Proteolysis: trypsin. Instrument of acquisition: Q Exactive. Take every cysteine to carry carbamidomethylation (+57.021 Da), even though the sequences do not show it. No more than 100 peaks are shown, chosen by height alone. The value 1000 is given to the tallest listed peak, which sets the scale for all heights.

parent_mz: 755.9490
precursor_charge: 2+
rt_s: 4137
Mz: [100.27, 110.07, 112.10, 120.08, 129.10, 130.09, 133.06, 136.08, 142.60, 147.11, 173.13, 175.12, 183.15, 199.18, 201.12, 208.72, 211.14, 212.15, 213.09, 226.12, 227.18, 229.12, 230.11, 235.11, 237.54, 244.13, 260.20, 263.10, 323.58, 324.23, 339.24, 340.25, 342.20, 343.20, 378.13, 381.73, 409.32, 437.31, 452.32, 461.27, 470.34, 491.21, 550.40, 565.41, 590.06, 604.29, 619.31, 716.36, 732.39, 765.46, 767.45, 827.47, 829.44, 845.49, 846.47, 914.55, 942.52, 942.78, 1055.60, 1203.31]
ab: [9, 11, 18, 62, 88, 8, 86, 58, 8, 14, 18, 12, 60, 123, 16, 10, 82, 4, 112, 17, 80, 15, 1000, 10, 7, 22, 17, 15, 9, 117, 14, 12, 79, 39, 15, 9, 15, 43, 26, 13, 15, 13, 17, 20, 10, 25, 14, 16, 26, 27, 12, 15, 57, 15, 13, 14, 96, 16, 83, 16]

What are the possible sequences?
1. LIDFDKPILIIPN, 99%

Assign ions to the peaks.
120.08 -> F immonium | 133.06 -> y1 | 183.15 -> PI-CO internal | 199.18 -> a2 | 201.12 -> ID-CO internal | 211.14 -> PI internal | 212.15 -> PI internal isotope | 213.09 -> y2-NH3 | 227.18 -> b2 | 229.12 -> ID internal | 230.11 -> y2 | 235.11 -> DF-CO internal | 244.13 -> DK internal | 263.10 -> DF internal | 324.23 -> PIL internal | 339.24 -> KPI internal | 342.20 -> b3 | 343.20 -> y3 | 378.13 -> DFD internal | 437.31 -> PILI internal | 452.32 -> KPIL internal | 491.21 -> IDFD internal | 550.40 -> PILII internal | 604.29 -> b5 | 732.39 -> b6 | 829.44 -> b7 | 942.52 -> b8 | 1055.60 -> b9